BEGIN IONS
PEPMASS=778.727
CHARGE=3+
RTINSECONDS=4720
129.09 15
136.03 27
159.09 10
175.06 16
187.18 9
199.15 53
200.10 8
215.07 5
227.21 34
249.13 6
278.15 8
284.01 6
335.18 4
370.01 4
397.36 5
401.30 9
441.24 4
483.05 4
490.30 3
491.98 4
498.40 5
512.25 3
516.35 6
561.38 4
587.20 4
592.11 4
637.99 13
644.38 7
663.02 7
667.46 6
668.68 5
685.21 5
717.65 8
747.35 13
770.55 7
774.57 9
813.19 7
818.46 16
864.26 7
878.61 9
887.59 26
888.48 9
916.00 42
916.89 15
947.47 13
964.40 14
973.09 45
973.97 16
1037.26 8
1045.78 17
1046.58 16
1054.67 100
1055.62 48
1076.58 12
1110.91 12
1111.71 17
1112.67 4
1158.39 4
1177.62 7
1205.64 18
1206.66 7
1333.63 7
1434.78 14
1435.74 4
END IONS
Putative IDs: {"ILYNGPEITKEEEACQDLLR": 0.99}
Theoretical neutral mass: 2333.1573 Da
Explained intensity: 60%
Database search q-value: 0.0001
Protein match: HECT domain E3 ubiquitin protein ligase 4 (Hectd4, E9Q2E4)
Position in protein: 1215-1234
Protein's organism: Mus musculus
Observed mass: 2333.159 Da
Residues whose order the peaks leave open: P6-E7
Peak labels:
175.06 → y1+
401.30 → y3+
516.35 → y4+
644.38 → y5+
747.35 → y6+
818.46 → y7+
947.47 → y8+
1076.58 → y9+
1205.64 → y10+
1333.63 → y11+
667.46 → y11++
1434.78 → y12+
774.57 → y13++
887.59 → y15++
916.00 → y16++
973.09 → y17++
1054.67 → y18++
1110.91 → y19++
227.21 → b2+
561.38 → b5+
498.40 → y4-H2O+
878.61 → y15-H2O++
199.15 → a2+
136.03 → imm Y
1206.66 → y10+ isotope
1435.74 → y12+ isotope

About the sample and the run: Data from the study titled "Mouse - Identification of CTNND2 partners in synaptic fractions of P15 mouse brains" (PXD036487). Organism: Mus musculus. The protease used was trypsin. The measurements used Orbitrap Fusion as the mass spectrometer and HCD for fragmentation. MS2 resolution: low (0.5 m/z tolerance).